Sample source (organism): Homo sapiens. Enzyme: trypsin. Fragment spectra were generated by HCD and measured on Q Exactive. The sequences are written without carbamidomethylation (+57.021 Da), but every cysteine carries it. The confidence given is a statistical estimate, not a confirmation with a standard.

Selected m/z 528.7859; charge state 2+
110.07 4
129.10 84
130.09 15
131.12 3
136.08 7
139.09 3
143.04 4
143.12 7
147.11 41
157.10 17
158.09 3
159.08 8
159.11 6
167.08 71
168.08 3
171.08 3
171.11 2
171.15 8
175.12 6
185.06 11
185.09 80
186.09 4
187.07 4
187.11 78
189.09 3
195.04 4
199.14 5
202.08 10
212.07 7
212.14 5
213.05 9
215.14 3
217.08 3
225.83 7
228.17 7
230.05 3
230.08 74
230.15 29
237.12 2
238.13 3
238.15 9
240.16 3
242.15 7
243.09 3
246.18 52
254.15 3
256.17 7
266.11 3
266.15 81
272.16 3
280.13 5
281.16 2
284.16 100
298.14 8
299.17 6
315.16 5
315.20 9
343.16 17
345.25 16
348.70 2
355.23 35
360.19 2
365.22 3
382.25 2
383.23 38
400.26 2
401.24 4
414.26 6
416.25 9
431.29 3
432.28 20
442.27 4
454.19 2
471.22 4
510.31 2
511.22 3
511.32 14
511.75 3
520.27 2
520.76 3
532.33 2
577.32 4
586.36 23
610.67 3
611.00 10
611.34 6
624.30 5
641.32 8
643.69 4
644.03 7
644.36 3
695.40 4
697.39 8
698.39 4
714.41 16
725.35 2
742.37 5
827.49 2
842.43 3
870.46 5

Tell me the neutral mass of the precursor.
Result 1055.557 Da; calc: (m/z − 1.00728) × 2.

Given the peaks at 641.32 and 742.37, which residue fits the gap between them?
Gap: 101.05 | Match: threonine (T) | Residue mass: 101.05

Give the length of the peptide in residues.
Residues: 10.

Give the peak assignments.
- 187.11: y2
- 202.08: a2
- 212.07: b2-H2O
- 213.05: b2-NH3
- 230.08: b2
- 254.15: GIT-H2O internal
- 256.17: y5-H2O 2+
- 272.16: GIT internal
- 299.17: IQG internal
- 315.16: a3
- 315.20: y3
- 343.16: b3
- 348.70: y7-H2O 2+
- 414.26: y8 2+
- 416.25: y4
- 454.19: b4-NH3
- 471.22: b4
- 511.22: b5-NH3
- 511.32: y5-H2O
- 520.27: precursor-NH3 2+
- 586.36: y6
- 624.30: b6-NH3
- 641.32: b6
- 697.39: y7-NH3
- 714.41: y7
- 725.35: b7-NH3
- 742.37: b7
- 827.49: y8
- 870.46: b8

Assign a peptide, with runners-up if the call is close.
DNIQGITKPA, probability 99%

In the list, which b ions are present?
b2, b3, b4, b6, b7 and b8.

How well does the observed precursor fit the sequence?
Expected m/z 528.7878; deviation -3.7 ppm.

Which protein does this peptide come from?
Histone H4 (H4C1, P62805), residues 25 to 34.

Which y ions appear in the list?
y2, y3, y4, y6, y7 and y8.